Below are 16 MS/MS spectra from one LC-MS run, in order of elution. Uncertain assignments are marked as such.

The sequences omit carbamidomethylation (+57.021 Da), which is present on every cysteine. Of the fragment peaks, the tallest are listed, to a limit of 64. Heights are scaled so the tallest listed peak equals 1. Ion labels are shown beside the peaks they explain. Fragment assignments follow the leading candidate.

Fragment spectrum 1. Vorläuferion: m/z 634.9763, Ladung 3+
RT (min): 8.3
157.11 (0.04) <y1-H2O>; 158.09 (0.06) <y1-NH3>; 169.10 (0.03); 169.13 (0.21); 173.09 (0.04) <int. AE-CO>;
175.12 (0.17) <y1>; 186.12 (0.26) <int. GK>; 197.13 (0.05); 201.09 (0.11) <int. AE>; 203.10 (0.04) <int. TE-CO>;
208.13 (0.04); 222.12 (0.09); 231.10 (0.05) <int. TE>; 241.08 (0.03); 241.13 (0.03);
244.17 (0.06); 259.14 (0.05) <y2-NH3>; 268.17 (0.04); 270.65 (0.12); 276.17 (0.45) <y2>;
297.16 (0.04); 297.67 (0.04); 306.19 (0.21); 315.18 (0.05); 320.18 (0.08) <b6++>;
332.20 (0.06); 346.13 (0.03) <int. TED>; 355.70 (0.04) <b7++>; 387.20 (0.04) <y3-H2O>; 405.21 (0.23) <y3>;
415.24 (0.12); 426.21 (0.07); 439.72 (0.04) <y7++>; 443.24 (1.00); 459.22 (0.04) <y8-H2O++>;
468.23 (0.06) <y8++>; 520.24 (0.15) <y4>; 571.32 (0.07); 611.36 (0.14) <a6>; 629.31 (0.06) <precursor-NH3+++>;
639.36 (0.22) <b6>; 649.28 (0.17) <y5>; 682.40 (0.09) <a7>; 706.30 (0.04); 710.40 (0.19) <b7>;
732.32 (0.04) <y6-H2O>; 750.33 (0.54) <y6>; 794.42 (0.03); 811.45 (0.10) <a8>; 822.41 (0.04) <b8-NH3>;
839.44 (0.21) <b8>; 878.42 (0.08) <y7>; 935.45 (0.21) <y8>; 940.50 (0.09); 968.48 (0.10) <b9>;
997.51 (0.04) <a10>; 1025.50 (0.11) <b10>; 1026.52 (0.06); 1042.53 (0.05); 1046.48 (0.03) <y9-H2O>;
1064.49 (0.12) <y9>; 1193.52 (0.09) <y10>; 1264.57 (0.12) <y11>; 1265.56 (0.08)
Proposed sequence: RAGQP[Oxidation]LAEEGKTEDETR
Est. probability: 70%
Not ruled out: other (30%)

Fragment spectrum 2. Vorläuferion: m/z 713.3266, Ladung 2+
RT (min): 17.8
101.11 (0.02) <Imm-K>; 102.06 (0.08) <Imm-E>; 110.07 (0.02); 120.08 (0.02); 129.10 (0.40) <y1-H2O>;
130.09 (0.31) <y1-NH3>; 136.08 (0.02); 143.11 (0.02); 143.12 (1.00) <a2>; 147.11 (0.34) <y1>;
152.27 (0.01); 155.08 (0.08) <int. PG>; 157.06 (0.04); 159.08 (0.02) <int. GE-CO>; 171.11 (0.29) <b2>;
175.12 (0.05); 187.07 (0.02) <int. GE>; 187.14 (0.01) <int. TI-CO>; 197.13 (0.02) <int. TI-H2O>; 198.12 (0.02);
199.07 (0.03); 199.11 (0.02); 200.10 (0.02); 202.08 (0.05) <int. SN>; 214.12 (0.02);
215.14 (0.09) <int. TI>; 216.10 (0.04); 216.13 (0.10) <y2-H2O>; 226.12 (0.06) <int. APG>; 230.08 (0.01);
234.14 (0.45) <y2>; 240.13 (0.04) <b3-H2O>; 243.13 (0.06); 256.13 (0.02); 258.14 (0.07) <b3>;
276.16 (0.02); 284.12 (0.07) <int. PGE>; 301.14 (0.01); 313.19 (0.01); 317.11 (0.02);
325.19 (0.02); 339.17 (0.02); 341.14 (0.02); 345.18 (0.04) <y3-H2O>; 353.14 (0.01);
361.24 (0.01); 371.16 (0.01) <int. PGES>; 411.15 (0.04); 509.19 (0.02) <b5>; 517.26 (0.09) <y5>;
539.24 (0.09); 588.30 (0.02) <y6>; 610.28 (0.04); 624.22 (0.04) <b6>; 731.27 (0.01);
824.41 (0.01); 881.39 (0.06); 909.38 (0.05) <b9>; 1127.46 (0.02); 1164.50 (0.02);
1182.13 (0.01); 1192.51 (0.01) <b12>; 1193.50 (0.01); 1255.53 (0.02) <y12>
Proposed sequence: GLSNDDTIAPGESK plus a sodium ion in place of a proton (+21.982 Da), site not determined
Est. probability: 90%

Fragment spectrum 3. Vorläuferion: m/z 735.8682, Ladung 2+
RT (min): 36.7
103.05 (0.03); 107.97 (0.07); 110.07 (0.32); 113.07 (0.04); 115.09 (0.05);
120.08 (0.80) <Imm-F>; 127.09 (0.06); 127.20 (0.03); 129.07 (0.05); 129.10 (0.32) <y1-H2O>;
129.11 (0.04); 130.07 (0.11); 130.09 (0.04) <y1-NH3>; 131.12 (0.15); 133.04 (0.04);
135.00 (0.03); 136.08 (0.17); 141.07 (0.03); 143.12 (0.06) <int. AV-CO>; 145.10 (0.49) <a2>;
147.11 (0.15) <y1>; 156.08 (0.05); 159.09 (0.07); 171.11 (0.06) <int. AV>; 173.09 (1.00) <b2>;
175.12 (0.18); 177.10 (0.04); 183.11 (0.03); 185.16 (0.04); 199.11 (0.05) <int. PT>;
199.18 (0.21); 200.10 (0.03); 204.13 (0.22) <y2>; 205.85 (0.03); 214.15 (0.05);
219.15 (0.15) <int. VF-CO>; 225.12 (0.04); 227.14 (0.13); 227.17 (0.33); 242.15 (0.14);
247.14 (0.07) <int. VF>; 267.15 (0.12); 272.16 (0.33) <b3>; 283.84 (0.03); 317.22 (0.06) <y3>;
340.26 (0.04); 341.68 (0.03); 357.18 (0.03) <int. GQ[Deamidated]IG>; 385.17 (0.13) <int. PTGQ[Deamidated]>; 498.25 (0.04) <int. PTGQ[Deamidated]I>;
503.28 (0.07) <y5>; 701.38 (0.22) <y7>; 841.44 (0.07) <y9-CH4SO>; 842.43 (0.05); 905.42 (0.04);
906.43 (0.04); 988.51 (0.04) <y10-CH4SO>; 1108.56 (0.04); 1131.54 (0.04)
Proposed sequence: TAVFFGM[Oxidation]PTGQ[Deamidated]IGK
Est. probability: 95%
Modified residues: oxidation on M7 and deamidation on Q11

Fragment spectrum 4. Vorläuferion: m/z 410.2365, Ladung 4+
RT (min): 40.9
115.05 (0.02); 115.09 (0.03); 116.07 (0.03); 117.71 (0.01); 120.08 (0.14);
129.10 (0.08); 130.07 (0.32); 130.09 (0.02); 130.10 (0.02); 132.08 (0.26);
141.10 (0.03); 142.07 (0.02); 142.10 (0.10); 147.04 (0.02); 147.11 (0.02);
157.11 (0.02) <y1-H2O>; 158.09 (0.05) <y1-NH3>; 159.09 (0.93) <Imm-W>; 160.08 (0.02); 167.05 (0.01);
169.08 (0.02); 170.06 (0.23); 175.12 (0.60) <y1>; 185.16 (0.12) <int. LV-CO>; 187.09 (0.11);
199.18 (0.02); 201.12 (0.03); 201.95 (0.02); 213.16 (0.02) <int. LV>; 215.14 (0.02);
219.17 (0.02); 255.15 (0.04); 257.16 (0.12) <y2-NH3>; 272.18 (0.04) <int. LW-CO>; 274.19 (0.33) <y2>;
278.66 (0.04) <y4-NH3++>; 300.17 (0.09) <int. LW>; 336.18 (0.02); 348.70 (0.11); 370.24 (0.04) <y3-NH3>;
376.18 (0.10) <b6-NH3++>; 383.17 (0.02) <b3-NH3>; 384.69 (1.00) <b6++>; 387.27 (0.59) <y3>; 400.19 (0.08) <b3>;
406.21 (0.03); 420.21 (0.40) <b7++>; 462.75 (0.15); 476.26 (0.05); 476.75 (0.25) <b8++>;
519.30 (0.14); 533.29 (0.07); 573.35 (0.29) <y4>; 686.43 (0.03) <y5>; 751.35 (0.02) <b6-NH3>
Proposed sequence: RQDRPN[Deamidated]AILWLVR
Est. probability: 95%
Modified residues: deamidation on N6

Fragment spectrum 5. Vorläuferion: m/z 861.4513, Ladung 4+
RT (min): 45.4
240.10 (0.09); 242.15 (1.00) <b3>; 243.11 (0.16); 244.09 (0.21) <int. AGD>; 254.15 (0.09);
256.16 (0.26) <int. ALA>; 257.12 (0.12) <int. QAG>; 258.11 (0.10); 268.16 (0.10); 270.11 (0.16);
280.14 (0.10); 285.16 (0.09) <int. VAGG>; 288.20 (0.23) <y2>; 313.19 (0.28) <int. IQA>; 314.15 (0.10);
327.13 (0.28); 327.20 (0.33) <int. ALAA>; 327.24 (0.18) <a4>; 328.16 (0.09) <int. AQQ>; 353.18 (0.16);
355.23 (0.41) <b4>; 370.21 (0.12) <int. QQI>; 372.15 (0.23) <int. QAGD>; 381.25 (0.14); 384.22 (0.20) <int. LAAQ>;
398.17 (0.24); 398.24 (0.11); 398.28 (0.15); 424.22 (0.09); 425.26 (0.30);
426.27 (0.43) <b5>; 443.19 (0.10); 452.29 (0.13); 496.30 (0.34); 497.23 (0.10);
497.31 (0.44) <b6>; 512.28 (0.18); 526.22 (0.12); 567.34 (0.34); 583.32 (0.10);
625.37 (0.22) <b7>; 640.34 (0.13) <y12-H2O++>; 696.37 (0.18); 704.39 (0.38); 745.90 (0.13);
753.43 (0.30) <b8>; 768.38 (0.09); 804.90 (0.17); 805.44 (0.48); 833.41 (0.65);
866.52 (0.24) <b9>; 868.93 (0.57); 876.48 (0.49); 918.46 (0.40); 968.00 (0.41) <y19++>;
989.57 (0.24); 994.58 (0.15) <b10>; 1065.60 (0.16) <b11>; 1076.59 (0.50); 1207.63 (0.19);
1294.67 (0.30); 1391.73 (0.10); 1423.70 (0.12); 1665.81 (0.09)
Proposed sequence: AVALAAQQIQAGDASIIVAGGQ[Ammonia-loss]ESMSLAPHASQLR
Est. probability: 15%
Not ruled out: AVALAAQQIQAGDASIIVAGGQESMSLAPHASQ[Ammonia-loss]LR (15%); other (70%)
The peaks do not settle the modification site.

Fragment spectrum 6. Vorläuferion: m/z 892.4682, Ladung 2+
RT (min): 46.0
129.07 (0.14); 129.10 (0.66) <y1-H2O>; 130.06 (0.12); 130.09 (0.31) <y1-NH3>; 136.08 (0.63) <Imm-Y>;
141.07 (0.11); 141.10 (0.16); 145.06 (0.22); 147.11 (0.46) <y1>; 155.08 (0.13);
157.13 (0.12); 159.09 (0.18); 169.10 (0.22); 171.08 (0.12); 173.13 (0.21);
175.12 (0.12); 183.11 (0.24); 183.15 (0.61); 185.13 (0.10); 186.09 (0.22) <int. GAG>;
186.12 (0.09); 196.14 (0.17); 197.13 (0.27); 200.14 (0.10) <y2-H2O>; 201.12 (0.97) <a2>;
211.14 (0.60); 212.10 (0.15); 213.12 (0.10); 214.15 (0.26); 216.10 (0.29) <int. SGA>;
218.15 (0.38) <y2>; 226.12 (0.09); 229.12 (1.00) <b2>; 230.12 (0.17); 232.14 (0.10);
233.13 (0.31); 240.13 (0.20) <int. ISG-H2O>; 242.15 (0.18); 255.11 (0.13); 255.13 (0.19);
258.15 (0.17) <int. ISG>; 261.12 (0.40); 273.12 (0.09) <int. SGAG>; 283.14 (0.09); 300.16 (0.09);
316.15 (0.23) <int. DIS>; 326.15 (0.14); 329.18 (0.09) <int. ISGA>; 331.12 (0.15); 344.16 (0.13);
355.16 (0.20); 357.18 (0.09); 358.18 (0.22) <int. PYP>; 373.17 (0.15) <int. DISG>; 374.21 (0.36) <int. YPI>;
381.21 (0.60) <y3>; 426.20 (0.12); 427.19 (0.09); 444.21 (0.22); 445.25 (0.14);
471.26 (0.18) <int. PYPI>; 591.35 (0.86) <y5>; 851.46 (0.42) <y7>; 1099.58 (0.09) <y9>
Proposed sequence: LDISGAGATFPYPIYAK
Est. probability: 50%
Not ruled out: IDISGAGATFPYPIYAK (40%)
The I/L forms fit the peaks equally well.

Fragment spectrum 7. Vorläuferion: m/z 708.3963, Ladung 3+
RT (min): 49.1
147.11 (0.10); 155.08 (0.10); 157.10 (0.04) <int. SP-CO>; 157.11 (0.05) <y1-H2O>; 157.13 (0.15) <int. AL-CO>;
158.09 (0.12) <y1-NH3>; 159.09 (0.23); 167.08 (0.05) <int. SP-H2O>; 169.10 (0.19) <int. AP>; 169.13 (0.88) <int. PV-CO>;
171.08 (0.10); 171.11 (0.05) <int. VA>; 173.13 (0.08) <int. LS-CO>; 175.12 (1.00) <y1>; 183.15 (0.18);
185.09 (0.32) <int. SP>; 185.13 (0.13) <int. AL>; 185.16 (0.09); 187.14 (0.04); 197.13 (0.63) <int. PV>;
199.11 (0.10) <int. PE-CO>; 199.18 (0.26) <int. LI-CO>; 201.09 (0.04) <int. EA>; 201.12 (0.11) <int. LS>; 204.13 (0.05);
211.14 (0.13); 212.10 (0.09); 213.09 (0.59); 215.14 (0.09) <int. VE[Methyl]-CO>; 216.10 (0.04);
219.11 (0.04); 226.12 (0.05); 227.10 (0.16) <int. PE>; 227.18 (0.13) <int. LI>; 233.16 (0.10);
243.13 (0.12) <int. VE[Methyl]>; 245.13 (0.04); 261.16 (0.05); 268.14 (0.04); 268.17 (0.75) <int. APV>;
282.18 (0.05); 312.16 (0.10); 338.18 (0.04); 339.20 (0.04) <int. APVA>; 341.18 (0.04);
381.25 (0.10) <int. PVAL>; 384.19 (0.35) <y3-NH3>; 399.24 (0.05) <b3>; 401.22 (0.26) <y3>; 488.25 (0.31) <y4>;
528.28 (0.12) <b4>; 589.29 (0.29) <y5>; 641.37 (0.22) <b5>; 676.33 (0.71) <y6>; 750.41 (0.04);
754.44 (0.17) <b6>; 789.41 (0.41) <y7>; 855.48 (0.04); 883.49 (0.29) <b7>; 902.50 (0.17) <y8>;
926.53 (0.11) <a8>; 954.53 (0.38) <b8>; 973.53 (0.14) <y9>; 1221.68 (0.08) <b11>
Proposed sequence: RVE[Methyl]ELIEAPVALLSTSPER
Est. probability: 65%
Not ruled out: R[Methyl]VEELIEAPVALLSTSPER (15%); RVEE[Methyl]LIEAPVALLSTSPER (10%)
The peaks do not settle the modification site.

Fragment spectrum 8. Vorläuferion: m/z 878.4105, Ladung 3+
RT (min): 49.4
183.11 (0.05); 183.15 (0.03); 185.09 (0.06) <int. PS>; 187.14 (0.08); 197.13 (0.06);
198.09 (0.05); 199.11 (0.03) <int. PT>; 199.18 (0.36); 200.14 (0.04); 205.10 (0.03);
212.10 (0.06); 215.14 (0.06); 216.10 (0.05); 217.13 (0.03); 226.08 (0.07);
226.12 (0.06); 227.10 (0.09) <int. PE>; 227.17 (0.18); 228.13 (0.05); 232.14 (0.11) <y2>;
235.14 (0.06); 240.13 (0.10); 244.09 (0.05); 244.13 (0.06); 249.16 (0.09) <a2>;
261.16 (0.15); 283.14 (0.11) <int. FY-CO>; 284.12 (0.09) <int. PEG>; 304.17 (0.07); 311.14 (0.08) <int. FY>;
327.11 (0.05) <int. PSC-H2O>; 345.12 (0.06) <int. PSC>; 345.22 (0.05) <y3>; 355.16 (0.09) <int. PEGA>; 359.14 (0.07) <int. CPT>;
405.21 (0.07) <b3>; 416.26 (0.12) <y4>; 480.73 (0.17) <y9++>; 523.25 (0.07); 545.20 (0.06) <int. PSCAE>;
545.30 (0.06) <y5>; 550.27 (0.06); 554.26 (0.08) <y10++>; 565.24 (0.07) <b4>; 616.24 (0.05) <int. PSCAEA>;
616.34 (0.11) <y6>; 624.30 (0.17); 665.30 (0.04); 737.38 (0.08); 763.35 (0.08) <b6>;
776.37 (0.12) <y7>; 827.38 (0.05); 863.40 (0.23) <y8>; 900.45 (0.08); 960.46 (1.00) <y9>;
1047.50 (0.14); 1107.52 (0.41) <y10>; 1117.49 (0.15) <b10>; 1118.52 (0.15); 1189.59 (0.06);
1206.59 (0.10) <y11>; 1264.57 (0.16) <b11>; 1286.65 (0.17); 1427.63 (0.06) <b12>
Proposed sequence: YLQCPTPEGAFYVFPSCAEAIGR
Est. probability: 99%
Modified residues: only the fixed ones | Peptide ends: one end was not made by the enzyme

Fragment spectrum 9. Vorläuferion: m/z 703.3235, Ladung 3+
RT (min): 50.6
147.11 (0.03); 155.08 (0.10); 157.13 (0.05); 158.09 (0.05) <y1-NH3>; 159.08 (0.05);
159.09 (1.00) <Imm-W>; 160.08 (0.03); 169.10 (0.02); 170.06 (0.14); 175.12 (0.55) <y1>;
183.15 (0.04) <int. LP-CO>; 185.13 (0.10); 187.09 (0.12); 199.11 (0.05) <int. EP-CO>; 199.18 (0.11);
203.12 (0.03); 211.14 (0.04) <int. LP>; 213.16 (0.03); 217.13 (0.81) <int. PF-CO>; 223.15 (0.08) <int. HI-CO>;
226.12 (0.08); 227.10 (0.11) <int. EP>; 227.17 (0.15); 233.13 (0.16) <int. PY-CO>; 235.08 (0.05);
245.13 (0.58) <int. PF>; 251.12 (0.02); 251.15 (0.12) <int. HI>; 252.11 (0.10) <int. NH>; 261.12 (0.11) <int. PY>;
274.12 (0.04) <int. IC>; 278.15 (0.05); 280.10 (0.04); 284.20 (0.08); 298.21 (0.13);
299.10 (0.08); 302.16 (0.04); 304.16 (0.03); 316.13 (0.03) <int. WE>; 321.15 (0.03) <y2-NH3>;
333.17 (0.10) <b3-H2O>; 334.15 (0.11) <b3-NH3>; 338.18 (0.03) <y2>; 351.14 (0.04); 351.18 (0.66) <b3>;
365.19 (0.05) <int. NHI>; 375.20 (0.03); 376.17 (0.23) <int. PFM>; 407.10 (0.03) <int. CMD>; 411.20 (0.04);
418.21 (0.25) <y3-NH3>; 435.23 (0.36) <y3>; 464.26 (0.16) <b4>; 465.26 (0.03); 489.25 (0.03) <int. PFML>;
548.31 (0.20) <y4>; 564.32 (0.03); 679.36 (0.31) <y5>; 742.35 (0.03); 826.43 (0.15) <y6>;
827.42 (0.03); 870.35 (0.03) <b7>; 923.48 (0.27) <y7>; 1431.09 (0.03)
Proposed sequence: VNHICMDWEPFMLPYR
Est. probability: 99%
Modified residues: only the fixed ones | Peptide ends: one end was not made by the enzyme

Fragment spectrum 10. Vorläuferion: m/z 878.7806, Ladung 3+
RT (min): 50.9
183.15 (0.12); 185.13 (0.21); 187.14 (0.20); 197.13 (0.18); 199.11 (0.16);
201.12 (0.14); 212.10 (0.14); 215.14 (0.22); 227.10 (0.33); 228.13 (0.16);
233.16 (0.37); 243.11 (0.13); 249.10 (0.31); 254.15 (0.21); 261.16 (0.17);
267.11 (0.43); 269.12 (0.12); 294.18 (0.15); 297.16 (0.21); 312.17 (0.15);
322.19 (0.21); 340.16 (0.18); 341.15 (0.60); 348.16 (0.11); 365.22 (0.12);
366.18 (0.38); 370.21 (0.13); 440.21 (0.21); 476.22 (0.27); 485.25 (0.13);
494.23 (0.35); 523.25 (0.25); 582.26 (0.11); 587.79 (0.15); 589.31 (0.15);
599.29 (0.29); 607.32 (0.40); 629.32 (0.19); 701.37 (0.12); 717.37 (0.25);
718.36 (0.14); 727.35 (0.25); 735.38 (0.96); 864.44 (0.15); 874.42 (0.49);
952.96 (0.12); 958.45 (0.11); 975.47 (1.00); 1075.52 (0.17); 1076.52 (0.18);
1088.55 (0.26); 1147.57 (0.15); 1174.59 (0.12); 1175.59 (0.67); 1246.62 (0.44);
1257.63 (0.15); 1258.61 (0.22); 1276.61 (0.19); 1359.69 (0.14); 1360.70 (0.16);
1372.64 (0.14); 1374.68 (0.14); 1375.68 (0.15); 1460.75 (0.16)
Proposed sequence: unknown

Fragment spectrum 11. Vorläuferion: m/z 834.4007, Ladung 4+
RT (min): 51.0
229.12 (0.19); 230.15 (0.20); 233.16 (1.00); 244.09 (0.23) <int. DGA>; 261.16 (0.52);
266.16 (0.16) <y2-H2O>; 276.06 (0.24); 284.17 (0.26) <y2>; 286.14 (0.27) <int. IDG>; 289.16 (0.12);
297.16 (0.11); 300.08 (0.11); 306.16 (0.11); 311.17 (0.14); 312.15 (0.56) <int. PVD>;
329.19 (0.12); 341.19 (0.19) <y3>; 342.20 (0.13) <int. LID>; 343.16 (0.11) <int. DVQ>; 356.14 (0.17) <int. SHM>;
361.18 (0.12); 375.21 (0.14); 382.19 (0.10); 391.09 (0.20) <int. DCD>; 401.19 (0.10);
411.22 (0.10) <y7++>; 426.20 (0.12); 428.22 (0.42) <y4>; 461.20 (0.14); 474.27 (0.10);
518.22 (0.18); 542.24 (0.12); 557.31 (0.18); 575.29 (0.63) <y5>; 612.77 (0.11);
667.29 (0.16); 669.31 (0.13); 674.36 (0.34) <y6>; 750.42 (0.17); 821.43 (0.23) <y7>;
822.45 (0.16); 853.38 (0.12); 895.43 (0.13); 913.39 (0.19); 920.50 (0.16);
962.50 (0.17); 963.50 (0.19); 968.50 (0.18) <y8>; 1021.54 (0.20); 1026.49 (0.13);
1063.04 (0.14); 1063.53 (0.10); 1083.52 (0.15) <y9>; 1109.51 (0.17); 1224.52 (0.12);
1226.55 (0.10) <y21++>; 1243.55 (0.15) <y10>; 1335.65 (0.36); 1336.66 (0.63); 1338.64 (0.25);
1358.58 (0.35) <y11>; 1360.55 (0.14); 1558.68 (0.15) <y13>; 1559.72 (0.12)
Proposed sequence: VLIDGAQSVSHMPVDVQSIDCDFFVFSGHK
Est. probability: 90%
Modified residues: only the fixed ones | Peptide ends: one end was not made by the enzyme

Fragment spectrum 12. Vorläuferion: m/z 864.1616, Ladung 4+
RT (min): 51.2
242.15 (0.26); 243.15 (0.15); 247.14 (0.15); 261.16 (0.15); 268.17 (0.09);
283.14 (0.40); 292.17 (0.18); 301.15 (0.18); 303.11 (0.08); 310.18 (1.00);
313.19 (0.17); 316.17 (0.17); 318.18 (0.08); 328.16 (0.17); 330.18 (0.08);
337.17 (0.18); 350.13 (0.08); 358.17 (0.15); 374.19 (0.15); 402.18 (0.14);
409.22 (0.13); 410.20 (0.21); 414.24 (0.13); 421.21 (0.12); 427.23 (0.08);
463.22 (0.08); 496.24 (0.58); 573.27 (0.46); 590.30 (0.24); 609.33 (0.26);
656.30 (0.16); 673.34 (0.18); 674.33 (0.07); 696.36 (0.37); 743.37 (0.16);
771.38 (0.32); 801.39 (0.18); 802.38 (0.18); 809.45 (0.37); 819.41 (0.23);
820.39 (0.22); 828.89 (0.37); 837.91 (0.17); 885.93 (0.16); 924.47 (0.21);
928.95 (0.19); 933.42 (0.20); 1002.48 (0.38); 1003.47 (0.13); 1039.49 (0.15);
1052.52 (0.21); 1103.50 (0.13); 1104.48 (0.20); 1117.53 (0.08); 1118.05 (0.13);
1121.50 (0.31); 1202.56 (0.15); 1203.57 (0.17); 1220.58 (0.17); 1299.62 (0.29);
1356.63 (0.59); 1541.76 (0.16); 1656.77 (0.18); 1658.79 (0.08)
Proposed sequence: unknown

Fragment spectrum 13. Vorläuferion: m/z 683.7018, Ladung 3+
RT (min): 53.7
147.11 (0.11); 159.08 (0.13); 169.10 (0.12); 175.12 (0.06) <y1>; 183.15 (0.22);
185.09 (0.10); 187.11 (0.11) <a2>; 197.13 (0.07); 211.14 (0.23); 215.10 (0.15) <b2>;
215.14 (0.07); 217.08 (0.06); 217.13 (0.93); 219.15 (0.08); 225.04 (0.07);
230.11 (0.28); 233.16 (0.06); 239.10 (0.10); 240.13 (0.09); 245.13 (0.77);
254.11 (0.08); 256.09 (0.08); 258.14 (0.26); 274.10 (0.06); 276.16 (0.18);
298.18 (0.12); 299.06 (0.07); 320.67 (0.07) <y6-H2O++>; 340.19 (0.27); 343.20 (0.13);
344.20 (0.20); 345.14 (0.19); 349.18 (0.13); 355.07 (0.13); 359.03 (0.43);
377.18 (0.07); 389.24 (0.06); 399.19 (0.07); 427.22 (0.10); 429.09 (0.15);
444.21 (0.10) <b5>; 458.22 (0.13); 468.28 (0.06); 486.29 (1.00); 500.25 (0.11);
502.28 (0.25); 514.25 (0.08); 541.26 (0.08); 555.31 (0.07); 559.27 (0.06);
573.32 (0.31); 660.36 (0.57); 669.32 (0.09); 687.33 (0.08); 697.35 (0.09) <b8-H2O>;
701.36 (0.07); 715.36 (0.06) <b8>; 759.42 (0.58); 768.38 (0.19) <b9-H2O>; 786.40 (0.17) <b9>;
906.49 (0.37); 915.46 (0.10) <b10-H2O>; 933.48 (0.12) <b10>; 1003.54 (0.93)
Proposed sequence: VDTGALTGAFIPFVSEPLGR picked at isotope +2
Est. probability: 65%
Not ruled out: other (35%)

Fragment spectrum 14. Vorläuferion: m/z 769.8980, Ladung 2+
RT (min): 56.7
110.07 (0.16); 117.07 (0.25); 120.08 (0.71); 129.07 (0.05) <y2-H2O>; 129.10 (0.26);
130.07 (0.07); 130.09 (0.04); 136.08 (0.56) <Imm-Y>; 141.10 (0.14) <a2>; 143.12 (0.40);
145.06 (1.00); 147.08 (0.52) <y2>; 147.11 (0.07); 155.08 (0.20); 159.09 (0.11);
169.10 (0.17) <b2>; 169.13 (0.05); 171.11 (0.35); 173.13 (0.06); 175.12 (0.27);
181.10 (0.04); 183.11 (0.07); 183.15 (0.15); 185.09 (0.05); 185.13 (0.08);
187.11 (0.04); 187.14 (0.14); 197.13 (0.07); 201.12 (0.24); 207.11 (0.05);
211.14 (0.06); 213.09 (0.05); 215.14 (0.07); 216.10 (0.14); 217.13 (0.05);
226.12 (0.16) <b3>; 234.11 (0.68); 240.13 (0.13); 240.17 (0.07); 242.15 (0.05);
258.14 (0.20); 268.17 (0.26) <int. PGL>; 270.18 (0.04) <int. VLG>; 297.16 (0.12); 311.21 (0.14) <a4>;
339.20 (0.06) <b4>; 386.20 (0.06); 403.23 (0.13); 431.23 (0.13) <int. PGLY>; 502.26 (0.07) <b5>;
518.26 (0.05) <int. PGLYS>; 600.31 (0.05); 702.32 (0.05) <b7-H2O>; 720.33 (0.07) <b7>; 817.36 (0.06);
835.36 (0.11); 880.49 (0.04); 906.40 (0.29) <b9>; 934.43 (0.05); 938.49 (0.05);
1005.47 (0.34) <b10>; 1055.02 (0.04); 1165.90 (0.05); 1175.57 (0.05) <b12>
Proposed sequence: APGLYSMADVLGLTGA picked at isotope +3
Est. probability: 99%
Modified residues: none

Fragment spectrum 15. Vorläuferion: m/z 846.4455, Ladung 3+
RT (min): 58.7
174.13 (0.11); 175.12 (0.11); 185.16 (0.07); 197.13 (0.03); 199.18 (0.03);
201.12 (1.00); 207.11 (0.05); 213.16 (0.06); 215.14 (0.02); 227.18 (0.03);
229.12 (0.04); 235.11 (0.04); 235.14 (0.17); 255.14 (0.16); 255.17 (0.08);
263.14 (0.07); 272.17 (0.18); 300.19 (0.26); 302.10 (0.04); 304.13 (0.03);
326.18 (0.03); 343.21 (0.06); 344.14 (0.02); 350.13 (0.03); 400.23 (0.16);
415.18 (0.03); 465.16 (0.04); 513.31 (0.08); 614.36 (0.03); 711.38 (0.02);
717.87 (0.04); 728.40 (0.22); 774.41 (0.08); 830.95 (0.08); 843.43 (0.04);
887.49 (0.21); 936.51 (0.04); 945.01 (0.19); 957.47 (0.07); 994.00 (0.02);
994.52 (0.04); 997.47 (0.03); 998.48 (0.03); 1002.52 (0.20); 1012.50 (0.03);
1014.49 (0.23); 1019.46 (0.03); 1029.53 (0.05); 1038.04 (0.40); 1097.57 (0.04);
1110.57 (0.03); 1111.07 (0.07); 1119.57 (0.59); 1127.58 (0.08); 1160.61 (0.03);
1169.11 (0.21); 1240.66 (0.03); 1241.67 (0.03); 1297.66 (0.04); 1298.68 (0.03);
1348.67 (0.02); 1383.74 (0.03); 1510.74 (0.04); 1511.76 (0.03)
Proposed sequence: no reliable match

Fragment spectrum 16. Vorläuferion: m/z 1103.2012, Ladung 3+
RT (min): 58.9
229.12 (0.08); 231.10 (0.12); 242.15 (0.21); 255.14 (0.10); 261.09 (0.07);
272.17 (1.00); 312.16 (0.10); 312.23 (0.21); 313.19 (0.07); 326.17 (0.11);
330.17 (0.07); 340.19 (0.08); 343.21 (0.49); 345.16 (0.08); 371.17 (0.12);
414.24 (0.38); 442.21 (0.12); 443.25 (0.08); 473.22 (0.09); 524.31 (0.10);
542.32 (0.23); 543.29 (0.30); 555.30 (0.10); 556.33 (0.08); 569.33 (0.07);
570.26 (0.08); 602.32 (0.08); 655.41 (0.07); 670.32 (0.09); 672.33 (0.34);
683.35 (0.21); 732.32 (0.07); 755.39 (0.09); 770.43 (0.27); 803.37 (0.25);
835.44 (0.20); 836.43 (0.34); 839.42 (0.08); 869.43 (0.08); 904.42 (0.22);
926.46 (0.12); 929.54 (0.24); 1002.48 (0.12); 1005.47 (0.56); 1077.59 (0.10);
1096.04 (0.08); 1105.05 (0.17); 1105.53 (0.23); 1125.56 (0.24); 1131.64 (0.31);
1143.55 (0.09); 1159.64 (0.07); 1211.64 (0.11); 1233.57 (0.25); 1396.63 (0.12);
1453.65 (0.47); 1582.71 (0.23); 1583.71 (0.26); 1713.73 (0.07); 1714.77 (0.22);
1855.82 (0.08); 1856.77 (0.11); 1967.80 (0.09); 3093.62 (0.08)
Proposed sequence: unassigned

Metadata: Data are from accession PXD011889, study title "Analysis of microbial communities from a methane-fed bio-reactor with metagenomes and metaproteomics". Experimental condition: organism: bioreactor microbial community (Methylocystis, Pseudoxanthomonas, Meiothermus); treatment: methane with selenate as electron acceptor. The digestion used trypsin. The spectra come from Q Exactive Plus, and fragmentation was by HCD.